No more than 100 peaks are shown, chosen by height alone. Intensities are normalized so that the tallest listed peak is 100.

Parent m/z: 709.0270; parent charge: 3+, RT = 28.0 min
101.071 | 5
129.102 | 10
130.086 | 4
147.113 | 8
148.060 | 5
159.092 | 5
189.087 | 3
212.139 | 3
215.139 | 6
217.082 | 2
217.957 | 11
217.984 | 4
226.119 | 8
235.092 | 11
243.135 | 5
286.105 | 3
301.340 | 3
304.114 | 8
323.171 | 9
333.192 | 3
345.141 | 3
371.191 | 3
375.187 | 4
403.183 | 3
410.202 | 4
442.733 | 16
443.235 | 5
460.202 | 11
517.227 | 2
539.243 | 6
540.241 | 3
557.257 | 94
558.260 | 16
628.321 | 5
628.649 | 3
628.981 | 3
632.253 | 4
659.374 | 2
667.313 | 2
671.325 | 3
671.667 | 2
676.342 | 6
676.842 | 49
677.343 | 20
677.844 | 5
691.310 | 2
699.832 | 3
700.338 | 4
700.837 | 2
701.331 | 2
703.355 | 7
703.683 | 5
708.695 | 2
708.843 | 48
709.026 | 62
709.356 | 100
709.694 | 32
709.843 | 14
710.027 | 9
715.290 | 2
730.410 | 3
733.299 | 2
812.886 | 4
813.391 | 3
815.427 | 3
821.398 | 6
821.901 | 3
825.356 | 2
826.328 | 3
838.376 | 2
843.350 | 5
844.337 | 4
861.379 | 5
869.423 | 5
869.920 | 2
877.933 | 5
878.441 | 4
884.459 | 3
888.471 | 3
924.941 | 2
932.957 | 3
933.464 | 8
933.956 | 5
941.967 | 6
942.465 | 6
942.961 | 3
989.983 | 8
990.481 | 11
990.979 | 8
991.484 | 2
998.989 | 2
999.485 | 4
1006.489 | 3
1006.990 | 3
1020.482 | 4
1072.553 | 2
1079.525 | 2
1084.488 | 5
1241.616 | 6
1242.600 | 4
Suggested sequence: LEQLGSREAGAEPRPESGNK (very likely, 90%)
Modifications: none; Molecular formula: C87H145N29O33; Calculated monoisotopic mass: 2124.0560 Da; Mass error: +1.5 ppm; Intensity explained: 46%; Cleavages seen: 9 of 19; Neutral mass: 2124.059 Da; Residues the ladder does not order: G5-S6, E8-E12, P13-G18
Annotated peaks: 101.071 = immonium Q; 129.102 = y1-18; 130.086 = y1-17; 147.113 = y1; 215.139 = a2; 243.135 = b2; 371.191 = b3; 442.733 = y8^2+; 443.235 = y8^2+ 13C; 517.227 = y5-17; 628.321 = b6; 671.325 = y13^2+; 703.355 = precursor-17^3+; 703.683 = precursor-17^3+ 13C; 709.026 = precursor^3+; 709.356 = precursor^3+ 13C; 709.694 = precursor^3+ 13C2; 710.027 = precursor^3+ 13C3; 812.886 = y16-17^2+; 813.391 = y16-17^2+ 13C; 821.398 = y16^2+; 821.901 = y16^2+ 13C; 869.423 = y17-17^2+; 869.920 = y17-17^2+ 13C; 877.933 = y17^2+; 878.441 = y17^2+ 13C; 884.459 = y8; 932.957 = b18^2+; 933.464 = y18-17^2+; 941.967 = y18^2+; 942.465 = y18^2+ 13C; 942.961 = y18^2+ 13C2; 989.983 = b19^2+; 990.481 = b19^2+ 13C; 990.979 = b19^2+ 13C2; 991.484 = b19^2+ 13C3; 1006.489 = y19^2+; 1006.990 = y19^2+ 13C; 1241.616 = b12
Likely interfering peptide: TSDVNDTQPPQSE/2 at m/z 709.31, with 148.060 = y1; 189.087 = b2; 235.092 = y2; 304.114 = b3; 403.183 = b4; 460.202 = y4; 557.257 = y5; 632.253 = b6; 733.299 = b7

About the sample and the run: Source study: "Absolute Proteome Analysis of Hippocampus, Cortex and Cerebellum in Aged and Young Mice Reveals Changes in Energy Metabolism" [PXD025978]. In terms of species, the sample is from Mus musculus. The proteins underwent trypsin digestion. Instrument used: Q Exactive HF. Fragmentation used: HCD.